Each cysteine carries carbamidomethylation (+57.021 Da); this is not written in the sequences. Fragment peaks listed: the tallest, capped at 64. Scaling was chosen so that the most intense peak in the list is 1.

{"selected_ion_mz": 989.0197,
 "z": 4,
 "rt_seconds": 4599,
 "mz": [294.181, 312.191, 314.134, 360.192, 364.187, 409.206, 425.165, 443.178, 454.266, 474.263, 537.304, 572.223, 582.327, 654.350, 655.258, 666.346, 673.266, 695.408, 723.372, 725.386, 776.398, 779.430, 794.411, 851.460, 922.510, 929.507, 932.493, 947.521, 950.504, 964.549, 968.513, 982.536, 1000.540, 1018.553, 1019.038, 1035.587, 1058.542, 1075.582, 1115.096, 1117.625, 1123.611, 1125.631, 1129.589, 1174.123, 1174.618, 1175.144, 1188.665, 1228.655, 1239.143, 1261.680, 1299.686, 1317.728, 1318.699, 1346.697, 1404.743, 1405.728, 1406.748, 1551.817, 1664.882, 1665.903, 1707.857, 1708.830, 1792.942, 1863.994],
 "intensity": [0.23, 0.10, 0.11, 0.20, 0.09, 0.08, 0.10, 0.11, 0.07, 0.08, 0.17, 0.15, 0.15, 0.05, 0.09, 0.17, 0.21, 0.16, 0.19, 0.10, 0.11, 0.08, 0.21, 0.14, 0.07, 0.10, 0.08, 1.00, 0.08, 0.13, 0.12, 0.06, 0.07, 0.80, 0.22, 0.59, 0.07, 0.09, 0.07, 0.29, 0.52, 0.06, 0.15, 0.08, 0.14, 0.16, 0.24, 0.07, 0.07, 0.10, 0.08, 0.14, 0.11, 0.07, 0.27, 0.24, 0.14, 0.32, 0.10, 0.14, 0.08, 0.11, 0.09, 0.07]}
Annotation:
294.181 y2
312.191 TPL internal
314.134 PES internal
360.192 PYV internal
364.187 SYL internal
409.206 y3
443.178 PESE internal
454.266 PLTAA internal
474.263 y8++
537.304 y4
572.223 PESEE internal
582.327 PLTAAQ internal
654.350 PAIEKD internal
666.346 y5
673.266 PESEET internal
723.372 PYVSYL internal
776.398 y14++
779.430 y6
851.460 b7
929.507 y8-H2O
932.493 y17++
947.521 y8
950.504 b17-H2O++
964.549 b8
1000.540 y9-H2O
1018.553 y9
1035.587 b9
1115.096 y21-NH3++
1117.625 y10
1123.611 y21++
1174.123 y22++
1174.618 y22++ isotope
1188.665 y11
1261.680 b11
1299.686 y12-H2O
1317.728 y12
1318.699 b24++
1346.697 y25++
1404.743 y13
1551.817 y14
1664.882 y15
1707.857 b15
1792.942 y16
1863.994 y17
Peptide candidates:
* LKPYVSYLAPESEETPLTAAQLFSEAVAPAIEKDFK 99%
Modified residues: none; Formula: C183H282N40O57; Monoisotopic mass: 3952.0398 Da; Error: +2.5 ppm; Share of listed intensity explained: 77%; Bonds covered: 21 of 35; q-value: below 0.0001; Taxon: Homo sapiens; Measured neutral mass: 3952.050 Da

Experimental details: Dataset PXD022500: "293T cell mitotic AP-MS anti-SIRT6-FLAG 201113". Species sampled: Homo sapiens. Conditions of this sample: strain: HEK293T; material: cells; treatment: paclitaxel (mitotic arrest); time: mitosis; medium: DMEM with 10% fetal bovine serum; extract: anti-FLAG immunoprecipitation, in-gel digest. Cleaved with trypsin. The mass spectrometer used was Q Exactive HF, with HCD as the fragmentation method.